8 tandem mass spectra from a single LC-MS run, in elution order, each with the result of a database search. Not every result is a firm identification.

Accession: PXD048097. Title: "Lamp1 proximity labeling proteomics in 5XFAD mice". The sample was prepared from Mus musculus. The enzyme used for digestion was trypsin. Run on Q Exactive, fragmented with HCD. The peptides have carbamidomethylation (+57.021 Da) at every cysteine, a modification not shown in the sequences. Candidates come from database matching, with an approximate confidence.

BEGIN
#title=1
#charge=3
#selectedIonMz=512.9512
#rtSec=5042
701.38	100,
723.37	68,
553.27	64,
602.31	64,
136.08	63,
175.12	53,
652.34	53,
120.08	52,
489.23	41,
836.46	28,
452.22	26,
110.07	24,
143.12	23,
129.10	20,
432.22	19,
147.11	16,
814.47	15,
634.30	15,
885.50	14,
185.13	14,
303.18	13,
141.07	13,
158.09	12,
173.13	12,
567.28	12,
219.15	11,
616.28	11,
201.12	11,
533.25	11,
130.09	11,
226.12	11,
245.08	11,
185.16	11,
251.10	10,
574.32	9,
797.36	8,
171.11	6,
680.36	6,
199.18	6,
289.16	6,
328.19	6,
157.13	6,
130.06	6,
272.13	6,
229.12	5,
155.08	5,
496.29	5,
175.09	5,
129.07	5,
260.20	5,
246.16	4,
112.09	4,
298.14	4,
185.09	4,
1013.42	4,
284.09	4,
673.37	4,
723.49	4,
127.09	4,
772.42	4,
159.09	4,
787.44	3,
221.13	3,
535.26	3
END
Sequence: SGK[+14.0157]SDIVIAVTYNR, 0.70; else SGKSD[+14.0157]IVIAVTYNR, 0.15
Localization is not certain.
Ions assigned, assuming the first: {"112.09": "Imm-R-17", "136.08": "Imm-Y", "143.12": "AV-28 internal", "157.13": "IA-28 internal", "158.09": "y1-17", "171.11": "AV internal", "173.13": "VT-28 internal", "175.12": "y1", "185.13": "IA internal", "201.12": "VT internal", "229.12": "DI internal", "272.13": "y2-17", "289.16": "y2", "328.19": "DIV internal", "452.22": "y3", "489.23": "b5", "535.26": "y4-18", "553.27": "y4", "602.31": "b6", "652.34": "y5", "701.38": "b7", "723.37": "y6", "814.47": "b8", "836.46": "y7", "885.50": "b9"}

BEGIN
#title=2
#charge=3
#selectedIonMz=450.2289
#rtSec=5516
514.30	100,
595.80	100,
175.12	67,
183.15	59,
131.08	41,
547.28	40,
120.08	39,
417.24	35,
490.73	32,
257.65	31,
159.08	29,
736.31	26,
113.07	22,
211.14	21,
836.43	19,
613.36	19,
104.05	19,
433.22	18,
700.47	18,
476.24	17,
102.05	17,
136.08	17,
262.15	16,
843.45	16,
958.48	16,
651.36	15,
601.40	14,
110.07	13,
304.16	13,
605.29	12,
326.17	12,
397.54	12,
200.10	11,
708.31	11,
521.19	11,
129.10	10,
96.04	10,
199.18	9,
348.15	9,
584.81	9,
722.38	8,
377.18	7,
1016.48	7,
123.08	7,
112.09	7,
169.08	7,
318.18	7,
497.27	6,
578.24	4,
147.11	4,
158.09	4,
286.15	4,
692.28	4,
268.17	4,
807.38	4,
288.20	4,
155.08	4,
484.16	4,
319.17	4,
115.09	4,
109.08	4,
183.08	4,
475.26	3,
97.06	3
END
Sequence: GTPLDTEVPLER + a sodium ion in place of a proton (+21.982 Da) (site open), 0.90
Ions assigned: {"102.05": "Imm-E", "112.09": "Imm-R-17", "131.08": "a2", "158.09": "y1-17", "159.08": "b2", "175.12": "y1", "183.15": "PL-28 internal", "211.14": "PL internal", "257.65": "y4^2+", "286.15": "y2-18", "304.16": "y2", "348.15": "PLD[+21.9819] internal", "397.54": "y10^3+", "417.24": "y3", "490.73": "y8^2+", "497.27": "y4-17", "514.30": "y4", "547.28": "y9^2+", "595.80": "y10^2+", "613.36": "y5", "708.31": "a7", "736.31": "b7", "843.45": "y7"}

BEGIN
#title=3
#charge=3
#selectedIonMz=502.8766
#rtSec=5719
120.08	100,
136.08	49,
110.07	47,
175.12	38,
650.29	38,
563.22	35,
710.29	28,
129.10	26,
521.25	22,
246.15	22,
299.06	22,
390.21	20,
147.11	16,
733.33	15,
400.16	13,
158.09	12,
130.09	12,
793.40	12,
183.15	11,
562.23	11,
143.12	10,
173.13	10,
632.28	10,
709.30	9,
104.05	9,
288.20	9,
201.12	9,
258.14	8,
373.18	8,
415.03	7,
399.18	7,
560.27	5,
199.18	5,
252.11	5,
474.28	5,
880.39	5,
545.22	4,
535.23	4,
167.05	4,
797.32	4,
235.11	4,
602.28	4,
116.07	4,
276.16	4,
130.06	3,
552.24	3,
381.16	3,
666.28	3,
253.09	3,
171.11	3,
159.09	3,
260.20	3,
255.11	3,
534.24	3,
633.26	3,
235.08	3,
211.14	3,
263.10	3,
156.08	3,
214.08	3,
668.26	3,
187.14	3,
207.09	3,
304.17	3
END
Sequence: HN[+0.9840]FYFM[+15.9949]EMNTR, 0.85
Ions assigned: {"104.05": "Imm-M", "110.07": "Imm-H", "120.08": "Imm-F", "136.08": "Imm-Y", "158.09": "y1-17", "175.12": "y1", "235.08": "b2-18", "235.11": "N[+0.9840]F-28 internal", "253.09": "b2", "263.10": "N[+0.9840]F internal", "373.18": "y3-17", "390.21": "y3", "400.16": "b3", "521.25": "y4", "535.23": "a4", "545.22": "b4-18", "563.22": "b4", "632.28": "y5-18", "633.26": "y5-17", "650.29": "y5", "710.29": "b5", "797.32": "y6", "880.39": "y7-64"}

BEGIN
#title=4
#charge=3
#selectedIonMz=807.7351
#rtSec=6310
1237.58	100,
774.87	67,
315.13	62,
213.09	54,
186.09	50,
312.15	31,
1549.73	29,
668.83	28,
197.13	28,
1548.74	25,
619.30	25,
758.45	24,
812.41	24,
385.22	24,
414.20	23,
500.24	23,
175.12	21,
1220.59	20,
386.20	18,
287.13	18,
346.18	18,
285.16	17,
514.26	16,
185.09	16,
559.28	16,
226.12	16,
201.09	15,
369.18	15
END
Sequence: GGAEVQIFAPDVPQM[+15.9949]H[+15.9949]VIDHTK, 0.20; else GGAEVQIFAPDVP[+15.9949]QM[+15.9949]HVIDHTK, 0.15
Localization is not certain.
Ions assigned, assuming the first: {"185.09": "PD-28 internal", "186.09": "b3", "197.13": "VP internal", "201.09": "AE internal", "213.09": "PD internal", "226.12": "PQ internal", "287.13": "a4", "312.15": "PDV internal", "315.13": "b4", "385.22": "y3", "386.20": "a5", "414.20": "b5", "500.24": "y4", "619.30": "y10^2+", "668.83": "y11^2+", "774.87": "y13^2+", "1548.74": "y13"}

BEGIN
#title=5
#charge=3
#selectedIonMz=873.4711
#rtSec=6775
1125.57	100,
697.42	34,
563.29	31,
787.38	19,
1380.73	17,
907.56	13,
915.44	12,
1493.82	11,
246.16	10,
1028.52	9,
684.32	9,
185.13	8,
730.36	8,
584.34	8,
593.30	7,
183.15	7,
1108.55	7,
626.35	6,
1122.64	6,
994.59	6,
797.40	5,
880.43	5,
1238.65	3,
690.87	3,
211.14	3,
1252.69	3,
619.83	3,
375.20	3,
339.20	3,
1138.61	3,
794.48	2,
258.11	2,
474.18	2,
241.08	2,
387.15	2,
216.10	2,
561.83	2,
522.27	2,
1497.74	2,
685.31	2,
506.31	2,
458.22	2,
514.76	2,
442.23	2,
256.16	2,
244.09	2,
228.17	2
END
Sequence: IAAGEK[+14.0157]IPLSQEEIPLQGHAFEAR, 0.85
Ions assigned: {"183.15": "IP-28 internal", "185.13": "b2", "211.14": "IP internal", "216.10": "SQ internal", "228.17": "a3", "246.16": "y2", "256.16": "b3", "258.11": "QE internal", "339.20": "PLQ internal", "375.20": "y3", "387.15": "QEE internal", "442.23": "b5", "458.22": "y8^2+", "474.18": "SQEE internal", "514.76": "y9^2+", "522.27": "y4", "561.83": "b11^2+", "563.29": "y10^2+", "584.34": "b6", "593.30": "y5", "619.83": "y11^2+", "626.35": "b12^2+", "684.32": "PLSQEE internal", "690.87": "b13^2+", "697.42": "b7", "730.36": "y6", "787.38": "y7", "794.48": "b8", "907.56": "b9", "915.44": "y8", "994.59": "b10", "1028.52": "y9", "1108.55": "y10-17", "1122.64": "b11", "1125.57": "y10", "1238.65": "y11", "1380.73": "b13", "1493.82": "b14"}

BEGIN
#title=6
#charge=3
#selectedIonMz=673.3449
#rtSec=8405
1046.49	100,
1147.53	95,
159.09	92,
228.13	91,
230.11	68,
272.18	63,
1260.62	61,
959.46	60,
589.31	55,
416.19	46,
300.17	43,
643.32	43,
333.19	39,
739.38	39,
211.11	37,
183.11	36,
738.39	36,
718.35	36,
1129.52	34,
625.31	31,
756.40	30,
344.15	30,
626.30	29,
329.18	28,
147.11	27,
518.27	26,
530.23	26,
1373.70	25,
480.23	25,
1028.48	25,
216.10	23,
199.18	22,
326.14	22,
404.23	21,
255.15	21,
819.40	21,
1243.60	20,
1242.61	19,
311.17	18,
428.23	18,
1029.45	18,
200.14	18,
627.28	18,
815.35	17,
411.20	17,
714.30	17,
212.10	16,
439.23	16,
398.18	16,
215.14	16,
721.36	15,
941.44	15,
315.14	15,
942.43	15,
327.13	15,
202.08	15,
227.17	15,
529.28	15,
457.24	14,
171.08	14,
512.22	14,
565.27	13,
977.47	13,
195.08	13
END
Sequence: LTDSKLVNTSGFNM[+15.9949]SFLK, 0.75
Ions assigned: {"147.11": "y1", "215.14": "b2", "480.23": "y8^2+", "565.27": "y10-18^2+", "941.44": "y8-18", "942.43": "y8-17", "959.46": "y8", "1028.48": "y9-18", "1046.49": "y9", "1129.52": "y10-18", "1147.53": "y10"}

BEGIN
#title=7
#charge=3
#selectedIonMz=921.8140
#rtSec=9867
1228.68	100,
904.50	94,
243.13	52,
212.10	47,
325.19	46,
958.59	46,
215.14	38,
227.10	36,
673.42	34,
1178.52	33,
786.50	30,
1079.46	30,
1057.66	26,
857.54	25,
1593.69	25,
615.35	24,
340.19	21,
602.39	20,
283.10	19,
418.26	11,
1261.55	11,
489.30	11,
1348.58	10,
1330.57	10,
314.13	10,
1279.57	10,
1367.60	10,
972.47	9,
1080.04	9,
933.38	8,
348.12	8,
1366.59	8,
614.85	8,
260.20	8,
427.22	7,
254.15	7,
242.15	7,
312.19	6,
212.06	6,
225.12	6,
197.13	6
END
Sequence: not identified

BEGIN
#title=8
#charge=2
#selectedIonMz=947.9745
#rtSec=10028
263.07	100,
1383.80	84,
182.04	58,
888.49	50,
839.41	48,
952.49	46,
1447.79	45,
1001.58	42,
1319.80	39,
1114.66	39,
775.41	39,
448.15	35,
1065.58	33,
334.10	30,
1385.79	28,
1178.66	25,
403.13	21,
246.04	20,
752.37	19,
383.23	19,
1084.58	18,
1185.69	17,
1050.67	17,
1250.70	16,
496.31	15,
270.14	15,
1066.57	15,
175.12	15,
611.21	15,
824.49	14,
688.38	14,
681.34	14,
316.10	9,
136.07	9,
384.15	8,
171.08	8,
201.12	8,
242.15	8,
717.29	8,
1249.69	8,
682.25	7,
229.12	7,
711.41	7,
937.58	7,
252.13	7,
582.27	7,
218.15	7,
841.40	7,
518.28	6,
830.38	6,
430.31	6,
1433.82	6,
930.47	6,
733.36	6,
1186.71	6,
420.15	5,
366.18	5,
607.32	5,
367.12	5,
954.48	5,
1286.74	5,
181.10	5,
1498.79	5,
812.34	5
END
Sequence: DM[+15.9949]ANPTALLLSAVMM[+31.9898]LR, 0.45; else DM[+15.9949]ANPTALLLSAVM[+31.9898]MLR, 0.45
Localization is not certain.
Ions assigned, assuming the first: {"175.12": "y1", "252.13": "PTA-18 internal", "263.07": "b2", "270.14": "PTA internal", "316.10": "b3-18", "334.10": "b3", "383.23": "PTAL internal", "384.15": "b4-64", "420.15": "a4", "448.15": "b4", "496.31": "PTALL internal", "582.27": "y4", "681.34": "y5", "717.29": "b7", "752.37": "y6", "830.38": "b8", "839.41": "y7", "952.49": "y8", "1065.58": "y9", "1178.66": "y10", "1249.69": "y11", "1447.79": "y13"}